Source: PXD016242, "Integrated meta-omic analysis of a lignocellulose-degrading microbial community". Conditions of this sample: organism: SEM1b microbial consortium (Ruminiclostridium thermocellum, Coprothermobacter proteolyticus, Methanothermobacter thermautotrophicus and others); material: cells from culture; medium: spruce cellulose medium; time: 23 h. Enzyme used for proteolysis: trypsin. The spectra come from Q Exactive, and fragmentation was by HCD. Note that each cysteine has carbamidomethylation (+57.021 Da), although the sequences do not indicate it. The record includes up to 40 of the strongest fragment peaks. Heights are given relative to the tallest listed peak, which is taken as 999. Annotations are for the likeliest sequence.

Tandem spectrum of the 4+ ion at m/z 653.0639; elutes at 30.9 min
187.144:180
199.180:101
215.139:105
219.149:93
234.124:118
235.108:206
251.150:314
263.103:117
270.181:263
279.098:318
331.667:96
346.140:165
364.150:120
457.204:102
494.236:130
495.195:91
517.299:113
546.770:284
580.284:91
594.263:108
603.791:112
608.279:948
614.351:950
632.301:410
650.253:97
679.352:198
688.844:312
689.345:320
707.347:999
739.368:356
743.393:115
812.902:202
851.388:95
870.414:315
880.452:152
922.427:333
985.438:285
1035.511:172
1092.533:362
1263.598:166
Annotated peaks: internal-TL-CO at 187.144, internal-TL at 215.139, internal-DF-CO at 235.108, b2 at 251.150, internal-DF at 263.103, internal-YD at 279.098, internal-DFT-H2O at 346.140, internal-DFT at 364.150, b5 at 494.236, y5 at 517.299, y10^2 at 546.770, a6 at 580.284, y11^2 at 603.791, b6 at 608.279, y6 at 614.351, y12^2 at 632.301, a7 at 679.352, y13^2 at 688.844, y13^2 M+1 at 689.345, b7 at 707.347, y14^2 at 739.368, y7 at 743.393, y15^2 at 812.902, b8 at 870.414, y8 at 880.452, b9 at 985.438, y10 at 1092.533, y12 at 1263.598
Candidate: IHGADNVYDFTLGNPDHEPPSSVK - very high
Elemental formula: C115H169N31O39
Calculated monoisotopic mass: 2608.2194 Da
Precursor mass error: +2.7 ppm
Intensity explained: 83%
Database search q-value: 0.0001
Organism: Acetivibrio thermocellus
Observed mass: 2608.226 Da
Residues the ladder does not order: I1-H2, G3-D5, P15-D16, P20-K24
Looks chimeric with: GVIIAQNFDEAK, charge 2, m/z 652.85; its peaks: b3 at 270.181, y7 at 851.388, y8 at 922.427, y9 at 1035.511